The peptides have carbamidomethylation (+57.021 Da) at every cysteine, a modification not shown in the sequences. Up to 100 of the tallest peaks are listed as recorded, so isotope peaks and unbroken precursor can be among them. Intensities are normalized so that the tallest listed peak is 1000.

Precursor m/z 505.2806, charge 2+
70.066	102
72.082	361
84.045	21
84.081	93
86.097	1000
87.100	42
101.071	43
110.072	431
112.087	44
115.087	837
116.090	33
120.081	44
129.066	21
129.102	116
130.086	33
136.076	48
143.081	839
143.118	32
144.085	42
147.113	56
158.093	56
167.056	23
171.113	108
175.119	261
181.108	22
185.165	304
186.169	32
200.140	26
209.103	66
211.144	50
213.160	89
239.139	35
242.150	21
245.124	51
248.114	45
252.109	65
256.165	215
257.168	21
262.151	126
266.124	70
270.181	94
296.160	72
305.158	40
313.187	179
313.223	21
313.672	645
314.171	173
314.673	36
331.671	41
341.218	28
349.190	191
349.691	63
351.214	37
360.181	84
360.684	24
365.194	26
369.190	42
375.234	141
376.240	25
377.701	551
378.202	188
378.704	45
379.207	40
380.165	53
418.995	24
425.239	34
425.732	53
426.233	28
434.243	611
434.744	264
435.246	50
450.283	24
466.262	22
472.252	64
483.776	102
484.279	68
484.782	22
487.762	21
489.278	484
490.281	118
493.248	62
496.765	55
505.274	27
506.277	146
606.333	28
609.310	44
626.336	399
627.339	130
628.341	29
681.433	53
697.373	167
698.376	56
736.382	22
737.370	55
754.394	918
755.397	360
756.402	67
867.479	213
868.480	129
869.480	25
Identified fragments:
- imm(V), 72.082
- imm(L/I), 86.097
- imm(L/I) isotope, 87.100
- int. GA-CO, 101.071
- imm(H), 110.072
- imm(R-NH3), 112.087
- a1, 115.087
- a1 isotope, 116.090
- int. GA, 129.066
- b1, 143.081
- int. LG-CO, 143.118
- b1 isotope, 144.085
- y1-NH3, 158.093
- int. LG, 171.113
- y1, 175.119
- int. AH-CO, 181.108
- int. AH, 209.103
- int. LGA, 242.150
- y2-NH3, 245.124
- int. HN, 252.109
- b2, 256.165
- b2 isotope, 257.168
- y2, 262.151
- int. GAH, 266.124
- y5-NH3 2+, 305.158
- b3, 313.187
- y5 2+, 313.672
- y5 2+ isotope, 314.171
- y5 2+ 2nd isotope, 314.673
- y6 2+, 349.190
- y6 2+ isotope, 349.691
- int. HNL, 365.194
- y7-NH3 2+, 369.190
- y3, 375.234
- y3 isotope, 376.240
- y7 2+, 377.701
- y7 2+ isotope, 378.202
- y7 2+ 2nd isotope, 378.704
- int. LGAH, 379.207
- int. GAHN, 380.165
- y8-H2O 2+, 425.239
- y8-NH3 2+, 425.732
- y8-NH3 2+ isotope, 426.233
- y8 2+, 434.243
- y8 2+ isotope, 434.744
- y8 2+ 2nd isotope, 435.246
- y4-NH3, 472.252
- y4, 489.278
- y4 isotope, 490.281
- parent-NH3 2+, 496.765
- y5-NH3, 609.310
- y5, 626.336
- y5 isotope, 627.339
- y5 2nd isotope, 628.341
- y6, 697.373
- y6 isotope, 698.376
- y7-H2O, 736.382
- y7-NH3, 737.370
- y7, 754.394
- y7 isotope, 755.397
- y7 2nd isotope, 756.402
- y8, 867.479
- y8 isotope, 868.480
- y8 2nd isotope, 869.480
Match: [+43.0058]-VLGAHNLSR
Confidence: 99%
Modified residues: carbamylation on the N-terminus
Theoretical neutral mass: 1008.5465 Da
Share of listed intensity explained: 85%
Neutral mass: 1008.547 Da
Order not fixed by the main ion series: none

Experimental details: Biological source: Homo sapiens. Conditions of this sample: material: lung tissue; clinical group: lung squamous cell carcinoma tumor; method: label-free LC-MS/MS, Q Exactive, basic reversed-phase fractionation; fraction: bRPLC fraction 04. These are HCD spectra.